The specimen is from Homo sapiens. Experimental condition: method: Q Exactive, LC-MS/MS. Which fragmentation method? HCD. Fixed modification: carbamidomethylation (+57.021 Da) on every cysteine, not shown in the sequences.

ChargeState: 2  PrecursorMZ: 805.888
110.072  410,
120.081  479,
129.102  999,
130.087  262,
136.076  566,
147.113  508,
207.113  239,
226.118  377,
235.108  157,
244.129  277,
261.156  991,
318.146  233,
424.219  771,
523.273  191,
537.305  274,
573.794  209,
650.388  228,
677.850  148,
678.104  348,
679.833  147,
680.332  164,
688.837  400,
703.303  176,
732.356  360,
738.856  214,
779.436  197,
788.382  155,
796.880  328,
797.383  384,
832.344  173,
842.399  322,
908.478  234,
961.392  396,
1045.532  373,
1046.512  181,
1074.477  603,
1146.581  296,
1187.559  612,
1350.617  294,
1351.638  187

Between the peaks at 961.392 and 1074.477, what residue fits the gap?
The gap amounts to 113.085; the matching residue is leucine or isoleucine (L/I) at residue mass 113.084.

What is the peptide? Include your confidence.
FSTETHEELLYNK (0.99)

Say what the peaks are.
147.113 (y1), 261.156 (y2), 424.219 (y3), 537.305 (y4), 650.388 (y5), 779.436 (y6), 908.478 (y7), 1045.532 (y8), 523.273 (y8^2+), 1146.581 (y9), 573.794 (y9^2+), 688.837 (y11^2+), 732.356 (y12^2+), 235.108 (b2), 703.303 (b6), 832.344 (b7), 961.392 (b8), 1074.477 (b9), 1187.559 (b10), 1350.617 (b11), 129.102 (y1-H2O), 130.087 (y1-NH3), 244.129 (y2-NH3), 679.833 (y11-H2O^2+), 680.332 (y11-NH3^2+), 318.146 (b3-H2O), 207.113 (a2), 796.880 (precursor-H2O^2+), 797.383 (precursor-NH3^2+), 110.072 (H immonium), 120.081 (F immonium), 136.076 (Y immonium)